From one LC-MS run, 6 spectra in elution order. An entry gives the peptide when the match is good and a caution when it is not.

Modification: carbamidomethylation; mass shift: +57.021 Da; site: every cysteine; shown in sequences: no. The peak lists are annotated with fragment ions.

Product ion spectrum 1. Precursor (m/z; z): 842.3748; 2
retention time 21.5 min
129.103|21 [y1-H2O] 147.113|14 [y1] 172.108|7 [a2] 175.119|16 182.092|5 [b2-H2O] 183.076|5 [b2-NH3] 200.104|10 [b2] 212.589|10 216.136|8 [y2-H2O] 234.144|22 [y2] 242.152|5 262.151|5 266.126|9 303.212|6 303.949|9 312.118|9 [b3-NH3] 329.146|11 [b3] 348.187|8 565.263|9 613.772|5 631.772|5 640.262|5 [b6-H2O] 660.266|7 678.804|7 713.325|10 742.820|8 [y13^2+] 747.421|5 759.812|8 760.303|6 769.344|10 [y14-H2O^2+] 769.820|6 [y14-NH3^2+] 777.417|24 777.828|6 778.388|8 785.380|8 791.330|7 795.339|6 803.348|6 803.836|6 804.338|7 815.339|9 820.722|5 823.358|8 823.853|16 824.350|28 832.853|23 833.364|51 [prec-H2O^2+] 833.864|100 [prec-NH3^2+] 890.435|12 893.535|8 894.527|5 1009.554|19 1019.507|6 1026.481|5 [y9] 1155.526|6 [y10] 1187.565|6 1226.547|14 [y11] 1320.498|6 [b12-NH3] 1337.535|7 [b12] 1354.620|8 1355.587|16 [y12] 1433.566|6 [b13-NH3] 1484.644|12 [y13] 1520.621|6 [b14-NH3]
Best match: QAEEAEEQANTNLSK and a sodium ion in place of a proton (+21.982 Da), position not fixed by the fragments
Probability: 0.90

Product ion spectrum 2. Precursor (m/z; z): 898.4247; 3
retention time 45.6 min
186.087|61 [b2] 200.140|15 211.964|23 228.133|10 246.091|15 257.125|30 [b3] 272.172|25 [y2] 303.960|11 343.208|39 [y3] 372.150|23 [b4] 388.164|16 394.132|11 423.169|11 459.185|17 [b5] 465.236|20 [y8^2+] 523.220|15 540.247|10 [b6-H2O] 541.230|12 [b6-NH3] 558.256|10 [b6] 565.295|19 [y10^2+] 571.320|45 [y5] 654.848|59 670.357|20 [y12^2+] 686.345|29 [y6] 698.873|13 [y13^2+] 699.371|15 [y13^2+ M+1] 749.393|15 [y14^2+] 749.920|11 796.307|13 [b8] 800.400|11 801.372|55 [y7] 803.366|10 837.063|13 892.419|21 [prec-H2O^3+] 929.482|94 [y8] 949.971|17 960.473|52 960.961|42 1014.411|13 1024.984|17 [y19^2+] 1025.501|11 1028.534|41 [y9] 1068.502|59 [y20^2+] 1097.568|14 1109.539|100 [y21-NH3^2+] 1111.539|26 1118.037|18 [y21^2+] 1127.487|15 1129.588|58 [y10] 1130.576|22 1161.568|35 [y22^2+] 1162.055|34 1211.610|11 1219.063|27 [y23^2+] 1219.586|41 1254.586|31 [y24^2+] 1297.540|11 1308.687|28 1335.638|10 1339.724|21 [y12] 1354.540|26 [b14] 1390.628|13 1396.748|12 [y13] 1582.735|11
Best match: NAADSVSEPSESTGPITVKDDVEAPR plus a sodium ion in place of a proton (+21.982 Da), site not determined
Probability: 0.90
From protein: Titin (Ttn, A2ASS6)

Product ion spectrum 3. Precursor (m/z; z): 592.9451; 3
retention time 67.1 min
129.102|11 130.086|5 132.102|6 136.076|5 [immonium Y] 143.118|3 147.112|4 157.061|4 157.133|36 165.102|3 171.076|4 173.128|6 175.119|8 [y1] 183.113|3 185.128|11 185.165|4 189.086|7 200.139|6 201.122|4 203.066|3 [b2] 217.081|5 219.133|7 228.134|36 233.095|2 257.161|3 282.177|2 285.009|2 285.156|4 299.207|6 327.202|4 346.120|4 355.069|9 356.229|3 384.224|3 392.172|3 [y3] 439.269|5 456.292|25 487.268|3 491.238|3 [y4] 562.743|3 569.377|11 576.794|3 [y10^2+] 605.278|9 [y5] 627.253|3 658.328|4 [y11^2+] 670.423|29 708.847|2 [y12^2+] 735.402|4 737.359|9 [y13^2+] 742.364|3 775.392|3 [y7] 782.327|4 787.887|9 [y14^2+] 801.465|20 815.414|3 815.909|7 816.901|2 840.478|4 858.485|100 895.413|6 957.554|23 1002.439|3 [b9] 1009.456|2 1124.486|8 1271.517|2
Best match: SDTGTYIIEAVNVCGR plus a sodium ion in place of a proton (+21.982 Da), site not determined
Probability: 0.40
Not ruled out: something unlisted 0.60

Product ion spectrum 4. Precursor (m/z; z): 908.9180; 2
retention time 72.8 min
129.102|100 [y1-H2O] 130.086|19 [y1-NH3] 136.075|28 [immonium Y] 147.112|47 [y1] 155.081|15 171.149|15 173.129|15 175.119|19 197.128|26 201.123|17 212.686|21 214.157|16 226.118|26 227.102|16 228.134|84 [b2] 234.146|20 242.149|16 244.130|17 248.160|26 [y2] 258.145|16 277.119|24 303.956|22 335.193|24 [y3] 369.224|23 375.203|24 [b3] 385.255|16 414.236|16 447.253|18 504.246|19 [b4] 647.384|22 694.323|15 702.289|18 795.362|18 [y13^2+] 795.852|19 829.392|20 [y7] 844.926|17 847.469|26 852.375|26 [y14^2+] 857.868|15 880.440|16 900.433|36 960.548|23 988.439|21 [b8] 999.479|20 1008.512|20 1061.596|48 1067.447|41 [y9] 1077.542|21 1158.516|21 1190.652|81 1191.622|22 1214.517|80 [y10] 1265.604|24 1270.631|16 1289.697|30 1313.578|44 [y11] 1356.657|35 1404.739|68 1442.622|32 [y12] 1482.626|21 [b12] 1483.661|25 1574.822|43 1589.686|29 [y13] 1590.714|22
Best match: INFEVFTDTTYESTK + a sodium ion in place of a proton (+21.982 Da) (site open)
Probability: 0.90
From protein: Myosin-binding protein C, fast-type (Mybpc2, Q5XKE0)

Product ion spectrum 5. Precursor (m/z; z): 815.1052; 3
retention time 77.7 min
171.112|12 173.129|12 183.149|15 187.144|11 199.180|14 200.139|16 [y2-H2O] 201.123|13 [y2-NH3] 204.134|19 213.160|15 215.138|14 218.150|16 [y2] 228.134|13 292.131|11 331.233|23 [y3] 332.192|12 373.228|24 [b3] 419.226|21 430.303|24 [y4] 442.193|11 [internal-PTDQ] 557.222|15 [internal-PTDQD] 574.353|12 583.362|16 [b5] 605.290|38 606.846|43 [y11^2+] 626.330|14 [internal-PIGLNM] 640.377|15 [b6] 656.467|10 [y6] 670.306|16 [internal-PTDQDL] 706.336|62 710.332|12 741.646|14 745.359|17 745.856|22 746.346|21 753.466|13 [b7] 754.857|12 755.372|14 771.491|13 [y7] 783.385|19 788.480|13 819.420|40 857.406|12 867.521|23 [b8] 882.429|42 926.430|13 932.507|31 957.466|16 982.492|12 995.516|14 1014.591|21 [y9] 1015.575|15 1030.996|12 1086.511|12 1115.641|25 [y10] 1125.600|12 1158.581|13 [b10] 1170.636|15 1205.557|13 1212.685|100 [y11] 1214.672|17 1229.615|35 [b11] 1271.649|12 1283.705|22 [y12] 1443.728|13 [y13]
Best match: KMLPIGLNMCAPTDQDLIVLAK with an M+2 precursor
Probability: 0.99
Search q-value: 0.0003
From protein: Ryanodine receptor 1 (Ryr1, E9PZQ0)

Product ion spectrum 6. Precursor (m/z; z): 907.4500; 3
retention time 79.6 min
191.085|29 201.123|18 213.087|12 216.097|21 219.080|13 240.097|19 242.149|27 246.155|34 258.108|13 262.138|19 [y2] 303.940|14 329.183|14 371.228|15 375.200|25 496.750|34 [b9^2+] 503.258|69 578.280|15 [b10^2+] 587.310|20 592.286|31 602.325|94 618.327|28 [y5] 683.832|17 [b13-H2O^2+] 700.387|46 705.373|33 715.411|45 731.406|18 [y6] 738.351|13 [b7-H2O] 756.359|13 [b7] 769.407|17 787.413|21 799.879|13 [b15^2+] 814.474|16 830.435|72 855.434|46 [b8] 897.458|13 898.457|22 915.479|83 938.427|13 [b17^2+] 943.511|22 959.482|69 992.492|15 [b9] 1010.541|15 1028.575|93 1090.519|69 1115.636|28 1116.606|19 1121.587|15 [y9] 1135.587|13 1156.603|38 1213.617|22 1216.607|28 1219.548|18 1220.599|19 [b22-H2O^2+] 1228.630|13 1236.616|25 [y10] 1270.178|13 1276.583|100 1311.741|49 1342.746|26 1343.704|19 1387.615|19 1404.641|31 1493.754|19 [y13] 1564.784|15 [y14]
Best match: AEAHFSLVHYAGTVDYNIIGWLDK with an M+1 precursor
Probability: 0.90
From protein: Myosin-4 (Myh4, Q5SX39)

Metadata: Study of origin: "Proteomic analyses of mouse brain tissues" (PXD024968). The sample is from Mus musculus. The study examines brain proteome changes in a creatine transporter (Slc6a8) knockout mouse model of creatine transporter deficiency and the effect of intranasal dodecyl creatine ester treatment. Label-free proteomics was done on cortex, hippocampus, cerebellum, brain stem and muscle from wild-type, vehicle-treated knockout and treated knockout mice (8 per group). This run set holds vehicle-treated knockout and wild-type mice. Proteolysis was carried out with trypsin. Instrument: Q Exactive HF (fragmentation by HCD).